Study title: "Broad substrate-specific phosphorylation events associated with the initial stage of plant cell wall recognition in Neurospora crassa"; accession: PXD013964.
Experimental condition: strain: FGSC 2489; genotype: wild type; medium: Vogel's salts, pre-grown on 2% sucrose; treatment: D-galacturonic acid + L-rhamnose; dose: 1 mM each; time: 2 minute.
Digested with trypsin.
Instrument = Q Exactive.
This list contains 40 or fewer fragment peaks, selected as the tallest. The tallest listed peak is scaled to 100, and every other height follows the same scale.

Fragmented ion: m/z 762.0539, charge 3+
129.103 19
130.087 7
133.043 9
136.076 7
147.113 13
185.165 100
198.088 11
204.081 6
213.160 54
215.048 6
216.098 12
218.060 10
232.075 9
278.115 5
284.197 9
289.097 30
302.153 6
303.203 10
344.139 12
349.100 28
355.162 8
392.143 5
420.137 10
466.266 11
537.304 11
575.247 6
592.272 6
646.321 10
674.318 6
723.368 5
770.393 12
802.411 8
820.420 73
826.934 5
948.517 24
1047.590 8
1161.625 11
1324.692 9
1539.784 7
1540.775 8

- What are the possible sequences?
  IVAC(cam)GMISQYNVKPGEAYGVK
Match confidence: 0.99

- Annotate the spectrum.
  147.11 y1; 303.20 y3; 466.27 y4; 537.30 y5; 723.37 y7; 820.42 y8; 948.52 y9; 1047.59 y10; 1161.63 y11; 1324.69 y12; 1539.78 y14; 770.39 y14^2; 826.93 y15^2; 213.16 b2; 284.20 b3; 129.10 y1-H2O; 130.09 y1-NH3; 802.41 y8-H2O; 185.17 a2; 198.09 internal SQ-H2O; 204.08 internal AC(cam)-CO; 216.10 internal SQ; 218.06 internal C(cam)G; 232.08 internal AC(cam); 278.12 internal YN; 289.10 internal AC(cam)G; 302.15 internal GMI; 349.10 internal C(cam)GM; 355.16 internal PGEA; 420.14 internal AC(cam)GM; 575.25 internal PGEAYG; 133.04 immonium C(cam); 136.08 immonium Y; 1540.78 y14 13C